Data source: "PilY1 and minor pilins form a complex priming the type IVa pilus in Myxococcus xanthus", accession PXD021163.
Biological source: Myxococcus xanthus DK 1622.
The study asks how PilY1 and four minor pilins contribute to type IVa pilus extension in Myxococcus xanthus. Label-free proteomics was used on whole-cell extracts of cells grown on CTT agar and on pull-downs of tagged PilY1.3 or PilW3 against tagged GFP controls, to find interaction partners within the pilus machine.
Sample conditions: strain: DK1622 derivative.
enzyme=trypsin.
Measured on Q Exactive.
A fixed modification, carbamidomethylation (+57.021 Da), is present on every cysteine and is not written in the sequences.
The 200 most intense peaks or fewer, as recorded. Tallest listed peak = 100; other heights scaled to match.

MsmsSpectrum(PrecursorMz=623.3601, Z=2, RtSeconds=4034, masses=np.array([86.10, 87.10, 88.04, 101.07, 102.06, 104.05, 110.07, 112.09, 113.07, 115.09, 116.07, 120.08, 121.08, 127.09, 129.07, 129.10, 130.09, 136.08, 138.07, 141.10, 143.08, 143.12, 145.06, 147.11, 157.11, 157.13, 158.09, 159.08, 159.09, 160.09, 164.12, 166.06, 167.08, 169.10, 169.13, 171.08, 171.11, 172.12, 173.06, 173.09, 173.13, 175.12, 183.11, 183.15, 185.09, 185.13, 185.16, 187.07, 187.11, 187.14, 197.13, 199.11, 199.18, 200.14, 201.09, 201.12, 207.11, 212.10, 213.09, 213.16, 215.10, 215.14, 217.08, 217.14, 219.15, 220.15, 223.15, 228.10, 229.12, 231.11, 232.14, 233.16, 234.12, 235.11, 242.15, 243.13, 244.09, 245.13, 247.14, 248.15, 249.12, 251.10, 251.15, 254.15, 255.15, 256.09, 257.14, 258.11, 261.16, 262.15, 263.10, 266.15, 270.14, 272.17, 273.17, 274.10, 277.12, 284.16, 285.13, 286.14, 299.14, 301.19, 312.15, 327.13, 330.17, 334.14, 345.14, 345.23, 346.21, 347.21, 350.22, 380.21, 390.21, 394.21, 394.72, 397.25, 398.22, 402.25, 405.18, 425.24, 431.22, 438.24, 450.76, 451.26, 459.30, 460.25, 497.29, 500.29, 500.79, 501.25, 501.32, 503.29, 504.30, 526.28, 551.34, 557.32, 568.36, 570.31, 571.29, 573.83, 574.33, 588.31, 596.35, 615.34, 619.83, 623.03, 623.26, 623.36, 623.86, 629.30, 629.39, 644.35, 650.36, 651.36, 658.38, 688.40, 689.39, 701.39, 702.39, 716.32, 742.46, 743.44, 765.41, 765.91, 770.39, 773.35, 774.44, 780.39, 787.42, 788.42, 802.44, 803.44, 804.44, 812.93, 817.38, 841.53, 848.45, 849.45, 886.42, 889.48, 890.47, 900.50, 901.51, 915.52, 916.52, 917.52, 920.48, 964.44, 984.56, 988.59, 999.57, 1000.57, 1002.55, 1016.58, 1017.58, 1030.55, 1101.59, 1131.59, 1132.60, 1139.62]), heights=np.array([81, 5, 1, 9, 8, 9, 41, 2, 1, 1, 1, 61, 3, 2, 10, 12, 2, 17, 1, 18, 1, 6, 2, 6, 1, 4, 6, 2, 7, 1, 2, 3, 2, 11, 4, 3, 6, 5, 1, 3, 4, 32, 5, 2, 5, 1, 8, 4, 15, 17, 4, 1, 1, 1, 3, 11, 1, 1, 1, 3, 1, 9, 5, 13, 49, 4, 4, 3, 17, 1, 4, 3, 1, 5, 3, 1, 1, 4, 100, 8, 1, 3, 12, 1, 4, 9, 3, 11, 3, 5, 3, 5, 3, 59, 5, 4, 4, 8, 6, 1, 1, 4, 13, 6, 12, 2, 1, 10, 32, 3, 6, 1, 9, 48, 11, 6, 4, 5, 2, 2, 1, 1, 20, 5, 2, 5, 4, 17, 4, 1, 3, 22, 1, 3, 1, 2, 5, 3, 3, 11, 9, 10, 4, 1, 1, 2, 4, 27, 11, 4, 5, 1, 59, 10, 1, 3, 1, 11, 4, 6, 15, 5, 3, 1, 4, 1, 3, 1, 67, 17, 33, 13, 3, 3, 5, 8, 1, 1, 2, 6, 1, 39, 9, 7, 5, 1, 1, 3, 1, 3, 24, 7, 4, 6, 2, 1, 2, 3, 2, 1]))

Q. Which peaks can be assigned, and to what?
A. 86.10 = L/I immonium; 87.10 = L/I immonium M+1; 101.07 = Q immonium; 110.07 = H immonium; 112.09 = R-NH3 immonium; 120.08 = F immonium; 121.08 = F immonium M+1; 157.11 = y1-H2O; 158.09 = y1-NH3; 175.12 = y1; 185.16 = internal-VL-CO; 213.16 = internal-VL; 219.15 = a2; 220.15 = a2 M+1; 223.15 = internal-LH-CO; 233.16 = internal-FI-CO; 242.15 = internal-IQ; 247.14 = b2; 248.15 = b2 M+1; 251.15 = internal-LH; 257.14 = internal-HF-CO; 261.16 = internal-FI; 262.15 = y2; 285.13 = internal-HF; 286.14 = internal-HF M+1; 346.21 = b3; 347.21 = b3 M+1; 350.22 = internal-VLH; 390.21 = y3; 394.21 = y6^2+; 394.72 = y6^2+ M+1; 398.22 = internal-LHF; 450.76 = y7^2+; 451.26 = y7^2+ M+1; 459.30 = b4; 497.29 = internal-FVLH; 500.29 = y8^2+; 500.79 = y8^2+ M+1; 503.29 = y4; 504.30 = y4 M+1; 568.36 = a5; 573.83 = y9^2+; 574.33 = y9^2+ M+1; 596.35 = b5; 623.36 = precursor^2+; 623.86 = precursor^2+ M+1; 650.36 = y5; 651.36 = y5 M+1; 770.39 = y6-NH3; 787.42 = y6; 788.42 = y6 M+1; 900.50 = y7; 901.51 = y7 M+1; 999.57 = y8; 1000.57 = y8 M+1

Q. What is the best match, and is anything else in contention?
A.
* VFVLHFIQSR [0.99]
Looks chimeric with: MLATLTHADGSIAIEGIR (3+), giving 345.23 = y3; 915.52 = y9; 1030.55 = y10; 1101.59 = y11